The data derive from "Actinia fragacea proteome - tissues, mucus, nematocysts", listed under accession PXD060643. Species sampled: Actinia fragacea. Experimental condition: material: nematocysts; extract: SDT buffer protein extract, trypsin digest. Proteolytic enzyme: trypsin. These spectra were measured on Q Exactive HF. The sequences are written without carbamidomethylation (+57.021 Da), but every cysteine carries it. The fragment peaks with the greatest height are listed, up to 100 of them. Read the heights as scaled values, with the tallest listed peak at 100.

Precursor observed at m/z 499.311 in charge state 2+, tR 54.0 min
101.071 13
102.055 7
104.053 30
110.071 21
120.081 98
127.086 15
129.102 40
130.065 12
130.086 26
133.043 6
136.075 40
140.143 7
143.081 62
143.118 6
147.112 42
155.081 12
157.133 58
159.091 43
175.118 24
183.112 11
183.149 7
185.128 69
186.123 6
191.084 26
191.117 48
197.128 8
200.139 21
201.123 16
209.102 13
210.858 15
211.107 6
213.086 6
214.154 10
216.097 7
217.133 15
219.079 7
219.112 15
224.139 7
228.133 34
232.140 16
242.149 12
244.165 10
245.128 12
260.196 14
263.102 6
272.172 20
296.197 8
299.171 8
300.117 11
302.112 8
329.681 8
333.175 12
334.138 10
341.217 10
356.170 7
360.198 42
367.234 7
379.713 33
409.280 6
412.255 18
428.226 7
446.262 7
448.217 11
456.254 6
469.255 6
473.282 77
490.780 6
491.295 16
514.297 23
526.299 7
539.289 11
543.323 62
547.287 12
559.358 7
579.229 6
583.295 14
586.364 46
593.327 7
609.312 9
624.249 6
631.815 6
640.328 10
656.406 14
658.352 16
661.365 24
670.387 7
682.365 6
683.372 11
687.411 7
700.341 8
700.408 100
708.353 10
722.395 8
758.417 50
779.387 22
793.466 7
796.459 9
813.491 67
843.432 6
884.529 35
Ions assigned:
y1 +R: 175.12
y2 +G: 232.14
y3 +Q: 360.20
y4 +L: 473.28
y5 +I: 586.36
y6 +N: 700.41
y7 +L: 813.49
y8 +A: 884.53
b2 +LA: 185.13
b4 +LN: 412.26
y4-NH3: 456.25
y7-NH3: 796.46
a2: 157.13
internal-ALN: 299.17
internal-LNI: 341.22
imm(Q): 101.07
Call: LALNILQGR
Certainty: almost certain
Other possibilities: none
PTMs: none | Chemical formula: C44H80N14O12 | Matched intensity: 31% | From protein: Uncharacterized nucleolar protein C2C4.08-like (LOC116306413, A0A6P8J2M6) | Protein positions: 266-274